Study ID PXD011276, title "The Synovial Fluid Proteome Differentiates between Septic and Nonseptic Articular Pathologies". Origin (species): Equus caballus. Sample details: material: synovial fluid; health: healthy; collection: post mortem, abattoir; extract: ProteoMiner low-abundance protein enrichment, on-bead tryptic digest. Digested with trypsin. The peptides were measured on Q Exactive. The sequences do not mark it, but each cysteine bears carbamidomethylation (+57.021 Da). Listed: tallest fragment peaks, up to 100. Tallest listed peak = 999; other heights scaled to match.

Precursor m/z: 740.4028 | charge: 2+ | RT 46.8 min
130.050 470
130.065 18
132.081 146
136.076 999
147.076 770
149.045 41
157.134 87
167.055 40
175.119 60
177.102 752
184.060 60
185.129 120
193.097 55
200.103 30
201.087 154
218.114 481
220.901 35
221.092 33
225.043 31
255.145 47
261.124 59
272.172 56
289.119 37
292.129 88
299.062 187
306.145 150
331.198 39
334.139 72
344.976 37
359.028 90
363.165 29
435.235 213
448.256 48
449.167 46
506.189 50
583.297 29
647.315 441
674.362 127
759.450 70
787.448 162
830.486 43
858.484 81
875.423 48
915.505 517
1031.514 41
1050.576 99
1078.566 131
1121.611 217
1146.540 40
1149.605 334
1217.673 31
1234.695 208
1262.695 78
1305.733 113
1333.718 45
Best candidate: RPYSVAIAGYALAQ
P(correct): 99%
Modified residues: none
Formula: C68H106N18O19
Theoretical neutral mass: 1478.7882 Da
Matched intensity: 66%
Taxon: Equus caballus
Precursor neutral mass: 1478.791 Da
Peptide ends: one end was not made by the enzyme
Fragment matches:
147.076: y1 +Q
218.114: y2 +A
331.198: y3 +L
674.362: b6
787.448: b7 +I
858.484: b8 +A
915.505: b9 +G
1078.566: b10 +Y
1149.605: b11 +A
1262.695: b12 +L
1333.718: b13 +A
130.050: y1-NH3
200.103: y2-H2O
201.087: y2-NH3
759.450: a7
830.486: a8
1050.576: a10
1121.611: a11
1234.695: a12
1305.733: a13
157.134: AI-CO internal
185.129: AI internal
193.097: GY-CO internal
221.092: GY internal
261.124: PY internal
292.129: AGY internal
363.165: AGYA internal
136.076: Y immonium